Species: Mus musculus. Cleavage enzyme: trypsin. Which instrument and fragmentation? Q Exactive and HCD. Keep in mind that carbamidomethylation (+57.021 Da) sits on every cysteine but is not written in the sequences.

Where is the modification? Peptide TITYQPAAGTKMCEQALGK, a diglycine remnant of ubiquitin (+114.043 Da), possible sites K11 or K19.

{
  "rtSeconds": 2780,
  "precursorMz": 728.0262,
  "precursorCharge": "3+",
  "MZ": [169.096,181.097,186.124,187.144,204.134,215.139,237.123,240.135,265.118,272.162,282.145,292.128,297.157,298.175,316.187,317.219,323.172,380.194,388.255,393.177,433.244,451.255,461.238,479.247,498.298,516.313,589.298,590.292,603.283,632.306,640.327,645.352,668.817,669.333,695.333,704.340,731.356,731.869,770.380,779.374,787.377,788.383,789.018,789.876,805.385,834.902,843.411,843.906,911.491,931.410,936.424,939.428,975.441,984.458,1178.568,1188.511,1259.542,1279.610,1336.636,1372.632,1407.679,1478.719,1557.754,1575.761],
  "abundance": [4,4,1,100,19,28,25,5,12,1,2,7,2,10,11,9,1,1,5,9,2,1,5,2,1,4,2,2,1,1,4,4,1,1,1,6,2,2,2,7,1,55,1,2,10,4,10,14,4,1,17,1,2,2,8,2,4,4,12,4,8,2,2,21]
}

Ion(s) y2 at 204.134, y7 at 805.385 and y8 at 936.424: match for K11, no match for K19. The answer is K11, corresponding to TITYQPAAGTK[GG]MCEQALGK.

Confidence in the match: near certain, 99%
Identified fragments: internal PA 169.096, y2-H2O 186.124, a2 187.144, y2 204.134, b2 215.139, internal TY-CO 237.123, internal PAA 240.135, internal TY 265.118, internal YQ 292.128, internal QPA 297.157, b3-H2O 298.175, b3 316.187, y3 317.219, y4 388.255, internal TYQ 393.177, a4 451.255, b4-H2O 461.238, b4 479.247, y5 516.313, b5-H2O 589.298, y6 645.352, y11 2+ 668.817, y12-H2O 2+ 695.333, y12 2+ 704.340, y14-H2O 2+ 779.374, y7-H2O 787.377, y14 2+ 788.383, y7 805.385, y15-H2O 2+ 843.411, y15-NH3 2+ 843.906, y8 936.424, y17 2+ 984.458, y9 1178.568, y10 1279.610, y11 1336.636, y12 1407.679, y13 1478.719, y14-H2O 1557.754, y14 1575.761